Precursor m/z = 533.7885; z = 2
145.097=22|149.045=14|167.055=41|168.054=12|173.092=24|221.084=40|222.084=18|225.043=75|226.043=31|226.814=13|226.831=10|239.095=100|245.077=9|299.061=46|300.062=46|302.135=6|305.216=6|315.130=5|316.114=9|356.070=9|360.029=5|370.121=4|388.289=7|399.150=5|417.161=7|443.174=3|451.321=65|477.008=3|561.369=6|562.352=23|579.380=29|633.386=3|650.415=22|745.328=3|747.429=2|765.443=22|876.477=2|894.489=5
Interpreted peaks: y1 +K[TMTpro] 451.321, y2 +Q 579.380, y3 +A 650.415, y4 +D 765.443, y5 +E 894.489, b2 +TA 173.092, b3 +E 302.135, b4 +D 417.161, y2-18 561.369, y2-17 562.352, y3-17 633.386, y4-18 747.429, y5-18 876.477, b4-18 399.150, a2 145.097, internal DAQ 315.130, internal AED 316.114, whole tag 305.216
Sequences that fit: {"TAEDAQK[TMTpro]": "99%"}
PTMs: a TMTpro tag on K7; Precursor mass error: -0.2 ppm; Intensity explained: 35%; Backbone bonds with an ion: 5 of 6; Order not shown by the fragments: T1-A2

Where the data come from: Proteins were subjected to digestion with trypsin. These spectra were measured on Orbitrap Fusion Lumos.